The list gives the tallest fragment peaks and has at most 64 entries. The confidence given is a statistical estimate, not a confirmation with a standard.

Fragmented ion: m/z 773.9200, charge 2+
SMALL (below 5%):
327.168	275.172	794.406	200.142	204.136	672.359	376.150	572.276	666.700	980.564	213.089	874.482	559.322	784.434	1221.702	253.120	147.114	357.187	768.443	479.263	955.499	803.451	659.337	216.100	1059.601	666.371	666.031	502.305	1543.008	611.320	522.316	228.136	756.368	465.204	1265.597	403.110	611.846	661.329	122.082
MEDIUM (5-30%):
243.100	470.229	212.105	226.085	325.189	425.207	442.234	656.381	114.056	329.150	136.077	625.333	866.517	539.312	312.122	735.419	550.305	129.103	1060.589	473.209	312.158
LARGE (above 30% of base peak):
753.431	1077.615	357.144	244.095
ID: [+42.0106]-AENIPNLPPGGGLAGK
Est. probability: 0.99
Other possibilities: nothing close
Mods: acetylation on the N-terminus; Monoisotopic mass: 1545.8151 Da; Mass error: +6.7 ppm; Cleavages seen: 13 of 15; From protein: Protein phosphatase 1B (PPM1B, O75688); Residues: 344-359; Organism: Homo sapiens
Fragment annotation: y1 at 147.114, y2 at 204.136, y3 at 275.172, y6 at 502.305, y7 at 559.322, y8 at 656.381, y9 at 753.431, y10 at 866.517, y11 at 980.564, y12 at 1077.615, y12++ at 539.312, b1 at 114.056, b2 at 243.100, b3 at 357.144, b4 at 470.229, b7 at 794.406, y1-H2O at 129.103, y12-NH3 at 1060.589, a3 at 329.150, a4 at 442.234, int(NI-CO) at 200.142, int(PN) at 212.105, int(EN-CO) at 216.100, int(EN-H2O) at 226.085, int(NI) at 228.136, int(EN) at 244.095, int(NIP) at 325.189, int(PPGGGL) at 479.263

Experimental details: The sample derives from Homo sapiens. Fragmented using HCD.